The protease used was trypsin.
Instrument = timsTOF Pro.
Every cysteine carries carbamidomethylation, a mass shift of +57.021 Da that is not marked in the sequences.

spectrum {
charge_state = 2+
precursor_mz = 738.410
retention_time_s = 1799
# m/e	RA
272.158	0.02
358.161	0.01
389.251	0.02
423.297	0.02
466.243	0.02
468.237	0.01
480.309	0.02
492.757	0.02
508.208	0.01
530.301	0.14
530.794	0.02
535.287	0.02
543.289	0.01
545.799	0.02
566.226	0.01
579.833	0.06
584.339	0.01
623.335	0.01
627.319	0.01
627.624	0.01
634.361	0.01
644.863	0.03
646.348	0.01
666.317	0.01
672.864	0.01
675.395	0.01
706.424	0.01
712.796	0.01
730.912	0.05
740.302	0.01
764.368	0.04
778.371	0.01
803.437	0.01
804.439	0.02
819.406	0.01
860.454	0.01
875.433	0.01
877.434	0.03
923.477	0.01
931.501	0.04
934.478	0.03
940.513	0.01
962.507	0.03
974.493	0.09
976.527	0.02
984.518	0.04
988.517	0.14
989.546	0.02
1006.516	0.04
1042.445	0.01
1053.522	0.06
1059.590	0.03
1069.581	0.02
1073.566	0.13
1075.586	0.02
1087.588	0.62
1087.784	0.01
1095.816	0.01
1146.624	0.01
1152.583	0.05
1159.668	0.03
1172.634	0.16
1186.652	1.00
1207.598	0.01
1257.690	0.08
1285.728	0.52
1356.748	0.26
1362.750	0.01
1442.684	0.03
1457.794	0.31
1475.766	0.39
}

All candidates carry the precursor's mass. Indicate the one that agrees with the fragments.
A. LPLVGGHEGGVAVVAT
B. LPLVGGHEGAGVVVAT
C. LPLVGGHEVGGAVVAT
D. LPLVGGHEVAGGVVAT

B = LPLVGGHEGAGVVVAT. Series b and y, matched ions: 11 for A, 13 for B, 10 for C and 10 for D.

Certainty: 0.99
Identified fragments:
1186.65: b13
1087.59: b12
1285.73: b14
1356.75: b15
988.52: b11
1053.52: y12
1152.58: y13
931.50: b10
1059.59: a12
535.29: b12-H2O 2+
480.31: b5
1069.58: b12-H2O
272.16: y3-H2O
423.30: b4
803.44: b8
672.86: y15-H2O 2+
634.36: b14-H2O 2+
1362.75: y15
860.45: b9